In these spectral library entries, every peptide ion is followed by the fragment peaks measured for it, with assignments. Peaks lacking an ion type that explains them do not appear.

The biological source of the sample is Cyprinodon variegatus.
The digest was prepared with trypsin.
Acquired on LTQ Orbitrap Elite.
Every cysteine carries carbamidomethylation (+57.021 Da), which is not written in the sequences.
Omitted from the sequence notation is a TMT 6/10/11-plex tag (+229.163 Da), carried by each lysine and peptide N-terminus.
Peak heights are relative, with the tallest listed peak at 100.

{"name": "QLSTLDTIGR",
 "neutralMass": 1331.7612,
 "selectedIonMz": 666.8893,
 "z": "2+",
 "mass_to_charge": [112.087,158.092,175.119,215.114,230.170,232.140,312.155,328.198,330.166,330.234,345.224,358.229,417.198,443.317,446.272,471.313,540.335,558.345,561.299,631.398,641.383,659.392,674.385,772.475,775.434,862.464,870.478,887.502,960.554,970.535,975.546,988.553,1332.767],
 "rel_int": [9,18,56,22,100,13,6,7,14,35,12,59,4,6,88,26,10,21,13,11,25,41,6,11,8,25,4,71,6,8,33,12,71],
 "ann": ["R-NH3 immonium","y1-NH3","y1","y2-NH3","intact tag","y2","int. TLD-H2O","y3-NH3","int. TLD","a1","y3","b1","int. STLD","a2","y4","b2","b3-H2O","b3","y5","a4","b4-H2O","b4","y6","b5","y7","y8","b6-NH3","b6","a7","b7-H2O","y9","b7","precursor"]}
Posterior probability: 0.99

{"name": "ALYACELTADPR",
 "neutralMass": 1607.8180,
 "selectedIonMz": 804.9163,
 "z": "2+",
 "mass_to_charge": [112.087,133.043,136.076,158.093,175.119,230.170,254.161,255.145,272.172,273.212,290.081,301.207,361.117,370.172,386.297,414.291,549.361,577.354,620.396,648.392,780.427,808.423,909.469,937.465,1050.548,1337.657],
 "rel_int": [1,1,1,3,31,17,3,14,100,9,2,18,2,1,5,14,4,11,2,8,3,5,3,8,2,2],
 "ann": ["R-NH3 immonium","C(cam) immonium","Y immonium","y1-NH3","y1","intact tag","y2-H2O","y2-NH3","y2","a1","int. CE","b1","int. ACE","y3-NH3","a2","b2","a3","b3","a4","b4","a5","b5","a6","b6","b7","b10"]}
Posterior probability: 0.99

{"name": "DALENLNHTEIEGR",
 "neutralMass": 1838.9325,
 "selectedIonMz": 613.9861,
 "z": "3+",
 "mass_to_charge": [102.054,110.071,112.087,158.092,175.119,187.071,215.114,215.139,224.114,226.082,230.170,231.098,232.141,239.114,243.134,244.093,252.109,344.155,344.181,345.197,361.184,368.156,388.239,412.207,416.235,421.212,474.267,481.241,482.199,501.323,529.319,585.297,603.310,630.364,658.361,686.346,704.357,744.408,772.404,823.402,841.416,857.492,885.488,938.429,955.457,971.532,982.506,999.530,1068.545],
 "rel_int": [15,82,6,17,17,3,9,9,6,5,16,15,41,7,7,4,9,6,5,33,11,7,15,10,59,5,25,3,4,15,76,4,32,10,96,4,71,19,100,6,28,9,19,5,14,3,4,22,5],
 "ann": ["E immonium","H immonium","R-NH3 immonium","y1-NH3","y1","int. EG","y2-NH3","int. LE-CO","int. NH-CO","int. EN-H2O","intact tag","int. TE","y2","int. HT","int. LE","int. EN","int. NH","y3-NH3","int. TEI","b1","y3","int. HTE","a2","y7-H2O++","b2","y7++","y4","int. HTEI","int. NHTE","a3","b3","y5-H2O","y5","a4","b4","y6-H2O","y6","a5","b5","y7-H2O","y7","a6","b6","y8-NH3","y8","a7","b7-NH3","b7","y9"]}
Posterior probability: 0.99